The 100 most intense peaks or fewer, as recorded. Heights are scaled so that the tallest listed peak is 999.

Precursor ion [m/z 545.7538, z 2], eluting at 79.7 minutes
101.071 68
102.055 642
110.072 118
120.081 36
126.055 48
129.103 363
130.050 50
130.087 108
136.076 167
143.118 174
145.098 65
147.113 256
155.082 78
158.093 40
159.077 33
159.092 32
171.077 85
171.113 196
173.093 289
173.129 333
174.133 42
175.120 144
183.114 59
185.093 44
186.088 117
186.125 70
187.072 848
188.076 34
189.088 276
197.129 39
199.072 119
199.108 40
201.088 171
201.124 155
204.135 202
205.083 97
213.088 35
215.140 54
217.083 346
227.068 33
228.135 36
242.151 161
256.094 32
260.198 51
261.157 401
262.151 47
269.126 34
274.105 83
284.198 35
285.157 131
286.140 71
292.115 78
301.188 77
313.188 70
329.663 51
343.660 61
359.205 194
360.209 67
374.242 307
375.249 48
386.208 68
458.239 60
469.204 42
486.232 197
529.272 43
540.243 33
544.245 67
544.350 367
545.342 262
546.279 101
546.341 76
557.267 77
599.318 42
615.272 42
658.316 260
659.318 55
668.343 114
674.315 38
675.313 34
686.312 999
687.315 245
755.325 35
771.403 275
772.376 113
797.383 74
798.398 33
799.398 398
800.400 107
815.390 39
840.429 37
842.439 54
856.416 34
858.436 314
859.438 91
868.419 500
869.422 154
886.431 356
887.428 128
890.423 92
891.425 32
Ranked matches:
1) AEERAELSEG (99%)
Modifications: none | Chemical formula: C43H71N13O20 | Monoisotopic mass: 1089.4938 Da | Mass error: -0.7 ppm | Cleavages seen: 6 of 9 | Precursor neutral mass: 1089.493 Da | Specificity: one end was not made by the enzyme
Marked peaks: {"205.083": "y2", "292.115": "y3", "890.423": "y8", "201.088": "b2", "486.232": "b4", "557.267": "b5", "686.312": "b6", "343.660": "b6^2", "799.398": "b7", "886.431": "b8", "187.072": "y2-18", "274.105": "y3-18", "469.204": "b4-17", "540.243": "b5-17", "868.419": "b8-18", "173.093": "a2", "458.239": "a4", "529.272": "a5", "658.316": "a6", "771.403": "a7", "858.436": "a8", "102.055": "immonium E", "188.076": "y2-18 M+1", "659.318": "a6 M+1", "687.315": "b6 M+1", "800.400": "b7 M+1", "859.438": "a8 M+1", "869.422": "b8-18 M+1", "887.428": "b8 M+1", "891.425": "y8 M+1"}

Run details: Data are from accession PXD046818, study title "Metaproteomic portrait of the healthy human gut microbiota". Fecal samples from existing datasets; LC-MS/MS data-dependent label-free acquisition on Orbitrap instruments, no subcellular or offline peptide fractionation; preparation per original studies. Recorded for this sample: organism: human gut metagenome; material: feces; clinical group: healthy. Protease for the digest: trypsin. The fragmentation method was HCD, and the measurements were made on orbitrap.